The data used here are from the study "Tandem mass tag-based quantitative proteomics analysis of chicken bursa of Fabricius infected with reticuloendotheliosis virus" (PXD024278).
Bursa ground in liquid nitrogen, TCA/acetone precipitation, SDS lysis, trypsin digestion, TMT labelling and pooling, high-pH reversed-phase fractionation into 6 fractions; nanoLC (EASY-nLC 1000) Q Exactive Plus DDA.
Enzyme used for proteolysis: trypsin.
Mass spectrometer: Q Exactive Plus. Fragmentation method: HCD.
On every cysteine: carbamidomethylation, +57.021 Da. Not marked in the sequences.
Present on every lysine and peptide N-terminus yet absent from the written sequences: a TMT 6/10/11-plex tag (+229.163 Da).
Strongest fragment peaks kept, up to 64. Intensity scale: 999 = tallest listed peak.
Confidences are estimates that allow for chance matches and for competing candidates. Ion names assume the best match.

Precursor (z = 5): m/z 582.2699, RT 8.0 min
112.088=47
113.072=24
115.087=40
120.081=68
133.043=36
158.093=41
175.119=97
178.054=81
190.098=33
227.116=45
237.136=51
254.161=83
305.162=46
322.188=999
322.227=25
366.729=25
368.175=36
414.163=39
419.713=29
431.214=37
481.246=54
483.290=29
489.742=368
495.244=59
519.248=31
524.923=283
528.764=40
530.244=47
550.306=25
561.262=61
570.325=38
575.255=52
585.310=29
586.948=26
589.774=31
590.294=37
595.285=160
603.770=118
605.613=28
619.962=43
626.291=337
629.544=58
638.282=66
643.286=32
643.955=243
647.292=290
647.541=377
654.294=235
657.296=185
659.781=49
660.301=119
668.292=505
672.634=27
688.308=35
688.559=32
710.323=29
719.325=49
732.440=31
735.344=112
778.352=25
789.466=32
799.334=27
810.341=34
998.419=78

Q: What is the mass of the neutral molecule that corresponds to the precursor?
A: 2906.313 Da, i.e. (m/z − 1.00728) × 5.

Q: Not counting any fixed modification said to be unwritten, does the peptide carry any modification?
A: No.

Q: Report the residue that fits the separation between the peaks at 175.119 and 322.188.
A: Peak-to-peak difference 147.069; matches phenylalanine (F), residue mass 147.068.

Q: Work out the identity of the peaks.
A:
y1	175.119
y2	322.188
y7	735.344
y7^2	368.175
y9^2	489.742
y12^2	660.301
y14^3	524.923
y16^3	586.948
b5^2	431.214
b6^2	495.244
b7^2	575.255
b8^2	603.770
b9^2	668.292
b11^3	530.244
b13^3	605.613
b14^3	643.955
y1-NH3	158.093
y2-NH3	305.162
b2-NH3	483.290
b3-NH3	570.325
b9-NH3^2	659.781
internal-PR	254.161
internal-PSGGD	414.163
internal-PRPED	595.285
imm. R-NH3	112.088
imm. F	120.081
imm. C(cam)	133.043

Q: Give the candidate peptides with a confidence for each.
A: RNSCNQCGEPRPEDSRPSGGDFR, 0.99

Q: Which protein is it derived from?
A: TATA-box binding protein associated factor 15 (TAF15, E1BT66), residues 406 to 428.

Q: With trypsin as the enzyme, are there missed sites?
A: 1 missed, following R1.

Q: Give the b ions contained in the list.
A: b5, b6, b7, b8, b9, b11, b13 and b14.